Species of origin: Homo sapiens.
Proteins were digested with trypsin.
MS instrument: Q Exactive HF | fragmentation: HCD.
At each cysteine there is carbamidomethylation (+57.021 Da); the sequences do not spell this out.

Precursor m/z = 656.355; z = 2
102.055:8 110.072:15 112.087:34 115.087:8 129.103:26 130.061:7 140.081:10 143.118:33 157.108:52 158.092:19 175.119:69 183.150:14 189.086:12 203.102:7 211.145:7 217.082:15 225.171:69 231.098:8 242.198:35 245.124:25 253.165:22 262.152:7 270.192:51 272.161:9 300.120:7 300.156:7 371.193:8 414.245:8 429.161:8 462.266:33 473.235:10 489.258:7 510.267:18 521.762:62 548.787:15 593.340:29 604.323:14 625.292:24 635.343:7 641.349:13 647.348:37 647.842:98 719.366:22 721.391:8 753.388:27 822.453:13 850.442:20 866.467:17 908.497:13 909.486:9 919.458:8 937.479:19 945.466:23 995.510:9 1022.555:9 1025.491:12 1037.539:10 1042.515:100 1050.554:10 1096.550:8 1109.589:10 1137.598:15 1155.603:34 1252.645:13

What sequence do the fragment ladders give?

The neutral mass calculated from the precursor m/z 656.355 and charge 2+ is 1310.695 Da.

Reading from the C-terminal end, the y series starts at water plus a proton (19.018):
y1 175.119: +156.101 = R
y2 262.152: +87.033 = S
y4 462.266: +200.114 = a gap consistent with L/I + S, or T + V
y6 719.366: +257.100 = a gap consistent with A + W, or C(+57.02) + P, or E + Q
y8 945.466: +226.100 = a gap consistent with E + P
y9 1042.515: +97.049 = P
y10 1155.603: +113.088 = L/I
Remainder from the last y ion to MH+: 156.10 = R

The b-ion series, read from the N-terminus, with a start of 1.007 (one proton):
b2 270.192: +269.185 = a gap consistent with L/I + R
b ion 593.340: +323.148 = a gap consistent with H + W
b ion 721.391: +128.051 = Q
b ion 850.442: +129.051 = E
b ion 937.479: +87.037 = S
b ion 1050.554: +113.075 = L/I
b ion 1137.598: +87.044 = S
Step from the final b ion to the whole peptide (MH+ - H2O): 156.09 = R

That gives RLP[226.100]QESLSR; these steps do not settle the rest. Each L may be isoleucine.

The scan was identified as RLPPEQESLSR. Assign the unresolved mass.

226.100 = PE (calculated 226.095)
Calculated mass 1310.694 Da; observed 1310.695 Da.

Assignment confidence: 0.99
Peak annotations: 175.119 y1+, 262.152 y2+, 462.266 y4+, 719.366 y6+, 945.466 y8+, 473.235 y8++, 1042.515 y9+, 521.762 y9++, 1155.603 y10+, 270.192 b2+, 593.340 b5+, 721.391 b6+, 850.442 b7+, 937.479 b8+, 1050.554 b9+, 1137.598 b10+, 157.108 y1-H2O+, 158.092 y1-NH3+, 245.124 y2-NH3+, 1025.491 y9-NH3+, 253.165 b2-NH3+, 919.458 b8-H2O+, 242.198 a2+, 1109.589 a10+, 647.348 precursor-H2O++, 647.842 precursor-NH3++, 183.150 LP-CO internal, 189.086 ES-CO internal, 211.145 LP internal, 217.082 ES internal, 102.055 imm(E), 112.087 imm(R-NH3)